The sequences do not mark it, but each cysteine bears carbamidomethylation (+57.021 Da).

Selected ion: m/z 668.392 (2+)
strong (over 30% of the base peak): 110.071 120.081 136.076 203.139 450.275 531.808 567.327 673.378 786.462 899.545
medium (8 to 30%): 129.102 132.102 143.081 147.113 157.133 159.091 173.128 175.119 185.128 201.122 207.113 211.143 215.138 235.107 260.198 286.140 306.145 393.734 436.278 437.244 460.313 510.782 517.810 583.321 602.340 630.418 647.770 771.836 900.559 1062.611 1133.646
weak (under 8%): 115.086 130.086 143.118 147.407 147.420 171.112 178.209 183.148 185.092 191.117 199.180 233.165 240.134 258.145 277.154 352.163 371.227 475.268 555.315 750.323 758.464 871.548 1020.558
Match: TLHHLALIYAAL - confident
Formula: C64H102N16O15
Calculated mass: 1334.7711 Da
Explained intensity: 67%
Bonds covered: 8 of 11
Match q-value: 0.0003
Assigned peaks: 110.071 H immonium, 115.086 internal AA-CO, 132.102 y1, 136.076 Y immonium, 143.081 internal AA, 185.128 y2-H2O, 203.139 y2, 207.113 internal YA-CO, 215.138 b2, 235.107 internal YA, 277.154 internal IY, 306.145 internal YAA, 393.734 b7 2+, 437.244 y4, 450.275 b8 2+, 531.808 b9 2+, 567.327 b10 2+, 602.340 b5, 673.378 b6, 758.464 a7, 786.462 b7, 871.548 a8, 899.545 b8, 900.559 b8 M+1, 1062.611 b9, 1133.646 b10

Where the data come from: Sample details: run type: standard; material: synthetic tryptic peptide pool. Acquisition: HCD on Orbitrap Fusion ETD. These are synthetic peptides, not a digest.